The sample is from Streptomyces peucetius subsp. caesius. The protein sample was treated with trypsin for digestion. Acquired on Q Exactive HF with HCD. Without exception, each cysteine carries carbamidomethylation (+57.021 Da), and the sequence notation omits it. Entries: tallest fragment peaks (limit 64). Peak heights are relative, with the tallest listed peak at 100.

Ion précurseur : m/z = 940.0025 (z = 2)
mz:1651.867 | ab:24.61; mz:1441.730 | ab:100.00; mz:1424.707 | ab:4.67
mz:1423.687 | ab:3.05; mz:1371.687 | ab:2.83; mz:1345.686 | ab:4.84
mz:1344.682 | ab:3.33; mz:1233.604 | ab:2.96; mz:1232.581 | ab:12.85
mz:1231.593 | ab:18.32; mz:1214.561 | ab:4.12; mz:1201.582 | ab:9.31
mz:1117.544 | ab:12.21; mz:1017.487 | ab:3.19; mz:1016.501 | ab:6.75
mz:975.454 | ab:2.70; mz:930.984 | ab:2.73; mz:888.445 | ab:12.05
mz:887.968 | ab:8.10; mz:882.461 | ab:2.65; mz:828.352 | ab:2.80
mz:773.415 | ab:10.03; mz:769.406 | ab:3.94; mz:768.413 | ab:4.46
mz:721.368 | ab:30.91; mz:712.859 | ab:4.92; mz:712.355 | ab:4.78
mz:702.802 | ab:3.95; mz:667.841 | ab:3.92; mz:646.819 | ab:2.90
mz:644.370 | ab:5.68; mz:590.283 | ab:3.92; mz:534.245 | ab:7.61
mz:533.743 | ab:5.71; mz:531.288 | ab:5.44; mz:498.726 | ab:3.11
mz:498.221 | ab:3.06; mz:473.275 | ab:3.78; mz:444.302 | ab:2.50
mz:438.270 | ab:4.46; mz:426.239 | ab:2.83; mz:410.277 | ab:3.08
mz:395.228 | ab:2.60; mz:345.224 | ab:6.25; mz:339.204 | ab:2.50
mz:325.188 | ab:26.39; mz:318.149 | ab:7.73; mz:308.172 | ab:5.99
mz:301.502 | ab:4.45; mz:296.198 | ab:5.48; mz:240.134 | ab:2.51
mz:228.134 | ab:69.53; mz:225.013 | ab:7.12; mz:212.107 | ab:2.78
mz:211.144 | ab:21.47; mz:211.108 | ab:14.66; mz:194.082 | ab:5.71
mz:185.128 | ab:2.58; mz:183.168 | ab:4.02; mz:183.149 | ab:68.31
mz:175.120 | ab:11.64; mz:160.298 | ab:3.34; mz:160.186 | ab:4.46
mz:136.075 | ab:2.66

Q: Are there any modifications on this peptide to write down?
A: None.

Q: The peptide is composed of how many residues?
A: Peptide length = 17 residues.

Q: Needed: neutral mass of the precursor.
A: Taking the proton mass 1.00728 off the m/z and then multiplying by 2 gives 1877.990 Da.

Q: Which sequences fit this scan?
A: VQPIPINTQDEIGEVAR - 99%

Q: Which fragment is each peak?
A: 175.120 (y1), 345.224 (y3), 531.288 (y5), 644.370 (y6), 773.415 (y7), 888.445 (y8), 1016.501 (y9), 1117.544 (y10), 1231.593 (y11), 1344.682 (y12), 1441.730 (y13), 721.368 (y13²⁺), 1651.867 (y15), 228.134 (b2), 325.188 (b3), 438.270 (b4), 1214.561 (y11-NH3), 1424.707 (y13-NH3), 712.355 (y13-H2O²⁺), 712.859 (y13-NH3²⁺), 769.406 (y14-NH3²⁺), 211.108 (b2-NH3), 410.277 (a4), 183.149 (internal PI-CO), 211.144 (internal PI), 339.204 (internal QPI), 1345.686 (y12 isotope)

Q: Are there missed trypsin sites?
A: The peptide contains none.

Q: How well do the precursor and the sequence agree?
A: Compared with the calculated m/z (939.9996), the error amounts to +3.1 ppm.

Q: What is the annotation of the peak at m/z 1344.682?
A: The peak at m/z 1344.682 comes from y12, that is, the last 12 residues (INTQDEIGEVAR), charge 1+.

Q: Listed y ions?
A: y1, y3, y5, y6, y7, y8, y9, y10, y11, y12, y13 and y15.